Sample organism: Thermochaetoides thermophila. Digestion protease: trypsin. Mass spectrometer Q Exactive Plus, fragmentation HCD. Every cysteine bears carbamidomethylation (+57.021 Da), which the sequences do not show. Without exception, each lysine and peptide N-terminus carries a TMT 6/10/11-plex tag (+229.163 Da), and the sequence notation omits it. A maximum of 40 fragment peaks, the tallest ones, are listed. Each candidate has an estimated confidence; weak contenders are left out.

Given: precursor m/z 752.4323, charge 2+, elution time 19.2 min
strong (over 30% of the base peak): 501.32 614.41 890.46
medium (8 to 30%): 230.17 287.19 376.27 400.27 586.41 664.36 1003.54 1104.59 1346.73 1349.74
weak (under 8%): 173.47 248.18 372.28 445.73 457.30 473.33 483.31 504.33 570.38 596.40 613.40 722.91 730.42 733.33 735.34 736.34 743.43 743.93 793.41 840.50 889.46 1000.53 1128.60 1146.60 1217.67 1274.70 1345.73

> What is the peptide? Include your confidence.
GLTIPECQK
Match probability: 99%

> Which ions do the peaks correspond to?
230.17  tag ion
287.19  b1
372.28  a2
376.27  y1
400.27  b2
445.73  y5(2+)
473.33  a3
483.31  b3-18
501.32  b3
504.33  y2
586.41  a4
596.40  b4-18
614.41  b4
664.36  y3
743.43  prec-18(2+)
743.93  prec-17(2+)
793.41  y4
840.50  b6
890.46  y5
1000.53  b7
1003.54  y6
1104.59  y7
1128.60  b8
1217.67  y8